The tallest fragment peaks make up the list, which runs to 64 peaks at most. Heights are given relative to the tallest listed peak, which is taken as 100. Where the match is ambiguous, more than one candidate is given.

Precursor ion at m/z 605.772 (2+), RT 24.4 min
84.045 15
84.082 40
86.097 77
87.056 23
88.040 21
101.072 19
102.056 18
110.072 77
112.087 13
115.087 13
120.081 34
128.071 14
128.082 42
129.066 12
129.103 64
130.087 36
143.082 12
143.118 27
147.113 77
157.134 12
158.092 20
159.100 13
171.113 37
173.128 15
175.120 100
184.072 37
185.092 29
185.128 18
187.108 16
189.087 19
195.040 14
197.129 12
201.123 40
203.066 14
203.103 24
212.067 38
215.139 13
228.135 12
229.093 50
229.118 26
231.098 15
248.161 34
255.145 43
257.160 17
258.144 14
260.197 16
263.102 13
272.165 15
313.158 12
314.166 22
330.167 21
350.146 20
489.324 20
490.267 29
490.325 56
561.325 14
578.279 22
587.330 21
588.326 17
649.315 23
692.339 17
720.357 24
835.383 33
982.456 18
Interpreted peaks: 147.113 = y1 +K | 248.161 = y2 +T | 578.279 = y5 +SNE | 649.315 = y6 +A | 720.357 = y7 +A | 835.383 = y8 +D | 982.456 = y9 +F | 229.093 = b2 +NN | 129.103 = y1-H2O | 130.087 = y1-NH3 | 212.067 = b2-NH3 | 87.056 = a1 | 84.045 = imm. E-H2O | 84.082 = imm. K-NH3 | 88.040 = imm. D | 102.056 = imm. E | 120.081 = imm. F
Peptide: NNFDAASNETK
ID confidence: 0.99
Runners-up: none
PTMs: none
Chemical formula: C49H75N15O21
Cleavages seen: 7 of 10
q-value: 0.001
Protein match: Endocytosis protein RME-8 (rme-8, G5ED36)
Protein positions: 688-698

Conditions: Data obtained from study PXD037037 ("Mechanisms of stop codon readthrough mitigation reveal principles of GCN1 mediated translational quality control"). Species listed for the study: Caenorhabditis elegans and Homo sapiens. Peptides were produced with trypsin as the protease. Instrument used: Q Exactive HF. Fragmentation used: HCD.